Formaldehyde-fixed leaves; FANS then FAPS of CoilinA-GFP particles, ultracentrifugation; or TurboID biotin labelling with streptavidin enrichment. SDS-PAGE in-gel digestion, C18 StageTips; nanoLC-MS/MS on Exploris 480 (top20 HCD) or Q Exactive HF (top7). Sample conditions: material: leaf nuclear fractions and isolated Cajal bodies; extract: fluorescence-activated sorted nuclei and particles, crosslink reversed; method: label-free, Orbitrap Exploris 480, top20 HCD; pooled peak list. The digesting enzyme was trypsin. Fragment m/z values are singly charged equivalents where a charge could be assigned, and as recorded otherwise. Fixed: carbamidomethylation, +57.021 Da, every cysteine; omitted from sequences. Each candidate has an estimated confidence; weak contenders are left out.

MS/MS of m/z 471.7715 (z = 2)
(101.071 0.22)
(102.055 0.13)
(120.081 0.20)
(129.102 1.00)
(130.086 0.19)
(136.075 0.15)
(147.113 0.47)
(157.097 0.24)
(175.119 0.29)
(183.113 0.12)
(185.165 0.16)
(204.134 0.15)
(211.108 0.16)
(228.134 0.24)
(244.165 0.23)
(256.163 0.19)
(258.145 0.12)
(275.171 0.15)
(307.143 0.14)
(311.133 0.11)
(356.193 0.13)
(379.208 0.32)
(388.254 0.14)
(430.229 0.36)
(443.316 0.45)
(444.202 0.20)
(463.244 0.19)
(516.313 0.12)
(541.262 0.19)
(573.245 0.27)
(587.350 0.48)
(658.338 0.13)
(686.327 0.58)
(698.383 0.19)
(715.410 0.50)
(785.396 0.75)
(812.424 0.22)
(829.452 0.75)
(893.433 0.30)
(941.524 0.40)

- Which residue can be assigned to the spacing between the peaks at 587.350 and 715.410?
  The gap is 128.060, which matches glutamine (Q), residue mass 128.059.

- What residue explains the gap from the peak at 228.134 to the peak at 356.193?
  The separation is 128.059, consistent with glutamine (Q) at residue mass 128.059.

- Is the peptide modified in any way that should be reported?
  No.

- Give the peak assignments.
  101.071 immonium Q
129.102 y1-H2O
130.086 y1-NH3
147.113 y1
211.108 b2-NH3
228.134 b2
258.145 y2-NH3
275.171 y2
356.193 b3
388.254 y3
516.313 y4
587.350 y5
698.383 y6-NH3
715.410 y6
812.424 y7-NH3
829.452 y7

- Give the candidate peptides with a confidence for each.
  1. INQAQIQK (99%)

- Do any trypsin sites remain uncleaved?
  None present.

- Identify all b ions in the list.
  b2 and b3.